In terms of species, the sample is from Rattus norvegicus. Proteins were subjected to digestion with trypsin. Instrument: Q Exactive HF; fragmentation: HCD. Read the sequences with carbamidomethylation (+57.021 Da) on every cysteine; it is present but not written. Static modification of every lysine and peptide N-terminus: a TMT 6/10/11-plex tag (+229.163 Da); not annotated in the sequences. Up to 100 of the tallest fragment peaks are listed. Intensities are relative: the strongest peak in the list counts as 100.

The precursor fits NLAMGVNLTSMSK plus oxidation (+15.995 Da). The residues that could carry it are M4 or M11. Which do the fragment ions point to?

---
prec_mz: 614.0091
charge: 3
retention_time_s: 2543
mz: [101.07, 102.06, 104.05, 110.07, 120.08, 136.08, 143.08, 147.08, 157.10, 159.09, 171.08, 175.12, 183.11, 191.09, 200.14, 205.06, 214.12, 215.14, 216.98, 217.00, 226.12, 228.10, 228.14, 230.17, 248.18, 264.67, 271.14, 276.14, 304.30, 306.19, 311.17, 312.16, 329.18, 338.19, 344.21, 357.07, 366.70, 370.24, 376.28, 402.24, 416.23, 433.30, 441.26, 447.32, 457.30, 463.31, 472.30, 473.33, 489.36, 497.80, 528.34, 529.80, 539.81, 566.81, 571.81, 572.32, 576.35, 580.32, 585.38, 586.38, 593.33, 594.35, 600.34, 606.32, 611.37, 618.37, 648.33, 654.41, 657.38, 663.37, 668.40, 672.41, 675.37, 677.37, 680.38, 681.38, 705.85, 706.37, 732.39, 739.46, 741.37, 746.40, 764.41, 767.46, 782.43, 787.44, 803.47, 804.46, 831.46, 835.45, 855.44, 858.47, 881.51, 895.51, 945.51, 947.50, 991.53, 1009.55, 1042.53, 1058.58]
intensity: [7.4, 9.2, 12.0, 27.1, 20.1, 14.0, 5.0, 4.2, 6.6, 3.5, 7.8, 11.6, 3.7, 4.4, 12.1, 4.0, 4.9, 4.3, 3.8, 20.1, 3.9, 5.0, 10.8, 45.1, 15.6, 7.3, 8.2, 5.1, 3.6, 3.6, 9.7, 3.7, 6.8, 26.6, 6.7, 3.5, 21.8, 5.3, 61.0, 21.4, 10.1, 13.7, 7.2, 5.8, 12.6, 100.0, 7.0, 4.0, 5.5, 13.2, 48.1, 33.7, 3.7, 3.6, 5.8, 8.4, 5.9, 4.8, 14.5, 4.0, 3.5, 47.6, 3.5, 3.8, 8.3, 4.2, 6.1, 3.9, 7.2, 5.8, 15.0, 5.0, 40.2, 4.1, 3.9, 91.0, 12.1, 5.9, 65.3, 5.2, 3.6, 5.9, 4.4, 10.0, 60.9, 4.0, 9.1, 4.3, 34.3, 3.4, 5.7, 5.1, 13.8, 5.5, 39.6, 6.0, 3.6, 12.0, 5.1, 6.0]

Ion(s) y4 at 681.38, b5 at 732.39 and y5 at 782.43: match for M4, no match for M11. The modification lies on M4, hence NLAM[+15.9949]GVNLTSMSK.

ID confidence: 0.99
Labelled peaks:
imm M: 104.05
int(GV): 157.10
int(NL-CO): 200.14
int(M[+15.9949]G): 205.06
int(VN): 214.12
int(LT): 215.14
int(NL): 228.14
cleaved tag: 230.17
int(GVN): 271.14
int(NLT-H2O): 311.17
int(NLT): 329.18
b1: 344.21
y1: 376.28
b2: 457.30
y2: 463.31
b3: 528.34
y3: 594.35
b4-CH4SO: 611.37
y10-NH3(2+): 648.33
y4-H2O: 663.37
b5-CH4SO: 668.40
b4: 675.37
y4: 681.38
b5: 732.39
y5-H2O: 764.41
y5: 782.43
a6: 803.47
b6: 831.46
b7-CH4SO: 881.51
y6: 895.51
b7: 945.51
y7: 1009.55
b8: 1058.58